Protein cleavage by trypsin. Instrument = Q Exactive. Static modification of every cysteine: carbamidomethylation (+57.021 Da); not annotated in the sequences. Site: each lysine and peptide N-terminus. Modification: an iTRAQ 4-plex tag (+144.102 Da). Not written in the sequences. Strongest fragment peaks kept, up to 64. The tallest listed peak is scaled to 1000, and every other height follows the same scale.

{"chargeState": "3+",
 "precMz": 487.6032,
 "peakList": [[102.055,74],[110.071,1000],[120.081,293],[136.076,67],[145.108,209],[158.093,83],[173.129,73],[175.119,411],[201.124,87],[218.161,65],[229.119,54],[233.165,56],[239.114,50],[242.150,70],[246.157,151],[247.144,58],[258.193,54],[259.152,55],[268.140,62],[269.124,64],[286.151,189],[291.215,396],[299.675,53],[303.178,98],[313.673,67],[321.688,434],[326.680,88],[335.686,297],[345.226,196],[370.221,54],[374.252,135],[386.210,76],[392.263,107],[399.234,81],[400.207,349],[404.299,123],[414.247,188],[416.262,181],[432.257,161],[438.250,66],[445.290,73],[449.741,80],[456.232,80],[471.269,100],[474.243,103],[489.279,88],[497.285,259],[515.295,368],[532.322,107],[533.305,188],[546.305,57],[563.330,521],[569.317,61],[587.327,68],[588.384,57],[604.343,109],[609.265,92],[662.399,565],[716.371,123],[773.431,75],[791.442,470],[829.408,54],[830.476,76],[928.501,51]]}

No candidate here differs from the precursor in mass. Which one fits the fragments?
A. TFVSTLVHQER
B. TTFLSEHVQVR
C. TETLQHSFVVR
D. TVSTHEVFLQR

Answer D: TVSTHEVFLQR. b and y ions matched to peaks: 3 for A, 2 for B, 2 for C and 14 for D.

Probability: 99%
What each peak is: 110.071 imm. H; 662.399 y5; 563.330 y4; 791.442 y6; 175.119 y1; 515.295 b4-H2O; 400.207 b6²⁺; 335.686 b5²⁺; 120.081 imm. F; 145.108 cleaved tag; 345.226 b2; 286.151 y2-NH3; 414.247 b3-H2O; 533.305 b4; 416.262 y3; 432.257 b3; 246.157 b1; 303.178 y2; 326.680 b5-H2O²⁺; 201.124 int(EV-CO); 158.093 y1-NH3; 399.234 y3-NH3; 449.741 b7²⁺; 773.431 y6-H2O; 102.055 imm. E; 242.150 int(LQ); 218.161 a1; 247.144 int(VF); 546.305 y4-NH3; 229.119 int(EV); 928.501 y7; 239.114 int(TH)